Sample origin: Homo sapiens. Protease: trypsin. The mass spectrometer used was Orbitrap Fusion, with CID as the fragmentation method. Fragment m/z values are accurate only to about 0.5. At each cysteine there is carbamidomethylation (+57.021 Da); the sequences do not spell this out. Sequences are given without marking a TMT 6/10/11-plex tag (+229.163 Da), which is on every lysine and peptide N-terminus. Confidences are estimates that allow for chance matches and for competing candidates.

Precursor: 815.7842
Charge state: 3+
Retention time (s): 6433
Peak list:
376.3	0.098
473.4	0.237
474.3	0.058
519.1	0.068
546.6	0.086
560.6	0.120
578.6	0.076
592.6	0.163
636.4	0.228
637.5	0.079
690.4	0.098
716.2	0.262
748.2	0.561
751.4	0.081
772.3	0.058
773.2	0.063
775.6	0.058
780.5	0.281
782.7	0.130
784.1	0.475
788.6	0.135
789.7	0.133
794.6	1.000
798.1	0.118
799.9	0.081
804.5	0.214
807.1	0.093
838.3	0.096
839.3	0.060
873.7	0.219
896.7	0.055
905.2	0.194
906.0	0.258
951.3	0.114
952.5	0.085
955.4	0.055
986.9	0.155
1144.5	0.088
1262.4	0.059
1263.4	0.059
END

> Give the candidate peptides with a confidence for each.
KM(ox)TSNFPVDLSDYPK, probability 99%

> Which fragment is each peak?
mz,ion
376.3,y1
473.4,y2
474.3,y2 iso1
592.6,b6²⁺
636.4,y3
637.5,y3 iso1
690.4,b8²⁺
748.2,b9²⁺
751.4,y4
804.5,b10²⁺
838.3,y5
839.3,y5 iso1
896.7,b12-H2O²⁺
986.9,b13²⁺

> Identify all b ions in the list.
b6, b8, b9, b10 and b13.

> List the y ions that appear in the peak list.
y1, y2, y3, y4 and y5.

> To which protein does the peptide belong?
Apolipoprotein B-100 (APOB, P04114), residues 1188 to 1202.